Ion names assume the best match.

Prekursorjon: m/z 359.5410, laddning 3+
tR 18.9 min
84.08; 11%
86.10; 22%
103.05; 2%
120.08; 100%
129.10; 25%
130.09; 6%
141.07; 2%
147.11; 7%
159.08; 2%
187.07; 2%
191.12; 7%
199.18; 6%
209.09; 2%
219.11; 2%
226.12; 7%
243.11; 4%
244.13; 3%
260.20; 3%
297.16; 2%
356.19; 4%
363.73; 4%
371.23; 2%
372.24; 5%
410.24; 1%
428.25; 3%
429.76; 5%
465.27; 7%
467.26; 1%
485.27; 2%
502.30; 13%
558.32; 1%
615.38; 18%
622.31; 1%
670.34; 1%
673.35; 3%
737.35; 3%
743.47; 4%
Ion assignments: 147.11 y1+, 260.20 y2+, 502.30 y4+, 615.38 y5+, 743.47 y6+, 372.24 y6++, 429.76 y7++, 465.27 y8++, 219.11 b2+, 129.10 y1-H2O+, 130.09 y1-NH3+, 371.23 y3-NH3+, 485.27 y4-NH3+, 363.73 y6-NH3++, 191.12 a2+, 159.08 internal-AD-CO, 187.07 internal-AD, 243.11 internal-NQ, 244.13 internal-DK, 356.19 internal-INQ, 428.25 internal-ADKI, 84.08 imm. K-NH3, 86.10 imm. L/I, 120.08 imm. F
Likeliest peptide: FADKINQLK
Chance of being right: 99%
Alternative assignments: n/a
Chemical formula: C49H81N13O14
Bond coverage: 7 of 8
Taxon: Sordaria macrospora
Neutral mass: 1075.601 Da
Order not shown by the fragments: N6-Q7

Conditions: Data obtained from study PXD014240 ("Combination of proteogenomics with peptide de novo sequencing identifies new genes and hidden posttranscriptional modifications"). Species of origin: Sordaria macrospora. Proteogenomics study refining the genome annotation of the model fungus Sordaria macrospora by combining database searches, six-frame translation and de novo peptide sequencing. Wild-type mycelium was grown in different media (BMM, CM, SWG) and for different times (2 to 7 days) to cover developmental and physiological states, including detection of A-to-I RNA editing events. The sample: strain: R19027 (wild type); genotype: wild type; genome: PRJNA391581; material: mycelium; time: 7 days; medium: BMM liquid medium; method: trypsin digestion, pH 8. Digestion: trypsin.